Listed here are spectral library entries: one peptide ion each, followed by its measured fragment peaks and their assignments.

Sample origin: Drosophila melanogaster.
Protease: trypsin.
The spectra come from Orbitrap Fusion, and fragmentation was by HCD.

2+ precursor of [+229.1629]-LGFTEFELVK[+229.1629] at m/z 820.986
120.081 12 imm(F)
136.075 8
158.136 3
171.113 3
173.389 3
175.119 4
175.156 4
176.159 7
183.149 3
185.092 3
186.153 3
187.071 27
188.159 5
230.170 100 tag ion
237.167 3
248.180 7
258.108 35
277.118 6 internal EF
279.097 3
285.693 10
315.258 21 a1
316.113 3
343.253 26 b1
350.134 3
371.192 12
376.275 73 y1
378.165 4 internal FTE
400.275 19 b2
406.160 3 internal EFE
473.327 18
475.343 19 y2
477.321 3
519.348 16 a3
534.255 3
547.342 17 b3
570.380 27
588.427 21 y3
620.395 3 a4
648.390 10 b4
657.412 7
707.412 3
711.297 3
717.469 12 y4
749.438 6 a5
754.464 12
777.433 26 b5
811.982 6 precursor-18(2+)
864.537 15 y5
896.507 6 a6
924.501 14 b6
993.578 9 y6
1025.548 9 a7
1053.542 46 b7
1094.625 9 y7
1138.634 5 a8
1166.627 22 b8
1241.691 5 y8
1265.694 13 b9
1298.715 15 y9
1411.801 5
1465.827 4
1466.823 4
1482.834 3
1483.836 35
ID confidence: almost certain

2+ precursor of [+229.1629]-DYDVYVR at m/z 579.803
136.075 30 imm(Y)
142.097 4
158.092 9 y1-17
162.102 3
175.119 51 y1
176.159 2
186.153 2
188.159 3
230.170 28 tag ion
235.144 8 internal VY-28
248.180 7
257.160 11 y2-17
263.138 7 internal VY
273.212 7
274.187 4 y2
279.097 4 internal YD
315.258 3
326.181 4
343.253 4
345.196 17 b1
376.275 8
378.165 4 internal YDV
394.123 3
420.223 7 y3-17
436.751 3
437.250 5 y3
444.301 2
458.279 2
471.266 8
480.265 4 a2
508.259 7 b2
515.338 3
519.291 2 y4-17
525.286 2
536.318 56 y4
551.301 4
564.336 2
570.797 2 precursor-18(2+)
573.307 5
586.293 3
586.375 10
621.358 9
622.283 2
623.286 100 b3
634.317 2 y5-17
651.344 5 y5
685.443 7
694.359 6 a4
697.323 2
704.395 7
714.351 4
722.354 55 b4
768.480 5
814.408 27 y6
832.478 2
857.423 9 a5
885.417 32 b5
929.435 6
983.444 3
984.495 3
986.455 3
1000.471 12
1001.471 22
1003.478 22
ID confidence: almost certain